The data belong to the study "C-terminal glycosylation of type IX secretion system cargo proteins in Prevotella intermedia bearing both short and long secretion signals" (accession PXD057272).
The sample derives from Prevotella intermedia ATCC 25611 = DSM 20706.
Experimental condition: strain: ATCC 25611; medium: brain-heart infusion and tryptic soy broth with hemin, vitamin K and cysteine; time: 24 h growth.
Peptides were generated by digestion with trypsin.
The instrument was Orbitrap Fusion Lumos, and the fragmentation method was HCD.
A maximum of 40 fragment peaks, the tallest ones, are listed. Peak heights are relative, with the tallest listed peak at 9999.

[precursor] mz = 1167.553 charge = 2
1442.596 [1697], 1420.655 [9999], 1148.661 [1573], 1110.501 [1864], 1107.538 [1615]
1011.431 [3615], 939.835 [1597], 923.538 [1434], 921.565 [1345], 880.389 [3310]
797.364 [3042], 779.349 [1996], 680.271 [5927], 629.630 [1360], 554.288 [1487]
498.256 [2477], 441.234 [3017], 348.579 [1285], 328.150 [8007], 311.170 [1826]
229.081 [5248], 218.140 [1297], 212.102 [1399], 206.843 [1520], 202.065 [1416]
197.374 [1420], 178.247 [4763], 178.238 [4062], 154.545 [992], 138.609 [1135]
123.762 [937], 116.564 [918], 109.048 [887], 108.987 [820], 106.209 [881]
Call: [Delta:H(2)C(2)]-SDVLGTTDVPNVVMTVTDDDSK (0.40)
Neutral mass: 2333.091 Da
Peak identities: {"212.102": "internal PN", "229.081": "b2", "311.170": "internal VPN", "328.150": "b3", "441.234": "b4", "498.256": "b5", "680.271": "y6", "779.349": "y7", "797.364": "b8-H2O", "880.389": "y8", "1011.431": "y9", "1107.538": "b11-H2O", "1110.501": "y10", "1420.655": "y13"}